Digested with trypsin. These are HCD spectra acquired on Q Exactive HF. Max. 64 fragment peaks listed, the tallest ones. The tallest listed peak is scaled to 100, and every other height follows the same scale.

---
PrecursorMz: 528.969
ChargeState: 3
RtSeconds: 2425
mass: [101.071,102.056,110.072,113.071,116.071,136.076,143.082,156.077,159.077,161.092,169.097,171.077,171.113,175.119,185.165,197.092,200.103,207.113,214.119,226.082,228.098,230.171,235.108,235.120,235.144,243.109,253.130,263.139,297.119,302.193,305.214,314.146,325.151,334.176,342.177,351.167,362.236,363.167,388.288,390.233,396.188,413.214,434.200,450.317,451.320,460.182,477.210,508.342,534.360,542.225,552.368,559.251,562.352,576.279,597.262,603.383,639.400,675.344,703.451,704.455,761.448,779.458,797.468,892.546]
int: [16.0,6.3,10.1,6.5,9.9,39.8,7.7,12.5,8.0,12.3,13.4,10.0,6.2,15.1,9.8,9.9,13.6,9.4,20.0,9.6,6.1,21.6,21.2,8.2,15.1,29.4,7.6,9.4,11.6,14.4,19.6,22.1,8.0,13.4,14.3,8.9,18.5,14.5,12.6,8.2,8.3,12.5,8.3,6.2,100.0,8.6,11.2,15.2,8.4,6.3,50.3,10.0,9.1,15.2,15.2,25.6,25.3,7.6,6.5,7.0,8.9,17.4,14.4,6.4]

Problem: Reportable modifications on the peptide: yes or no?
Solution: Yes. To report: a TMTpro tag on K12.

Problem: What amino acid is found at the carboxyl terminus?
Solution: K, lysine.

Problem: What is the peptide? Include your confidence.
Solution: VNQAYVIGTSTK(tmtpro) (confidence 99%)

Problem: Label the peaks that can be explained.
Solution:
101.071  imm Q
136.076  imm Y
159.077  internal GT
171.113  internal IG
197.092  b2-NH3
200.103  internal QA
207.113  internal AY-CO
214.119  b2
235.108  internal AY
235.144  internal YV-CO
243.109  internal NQ
263.139  internal YV
305.214  tag ion
314.146  internal NQA
325.151  b3-NH3
334.176  internal AYV
342.177  b3
363.167  internal QAY
390.233  y5-H2O++
396.188  b4-NH3
413.214  b4
451.320  y1
477.210  internal NQAY
534.360  y2-H2O
552.368  y2
559.251  b5-NH3
576.279  b5
639.400  y3
675.344  b6
779.458  y5-H2O
797.468  y5
892.546  y6-H2O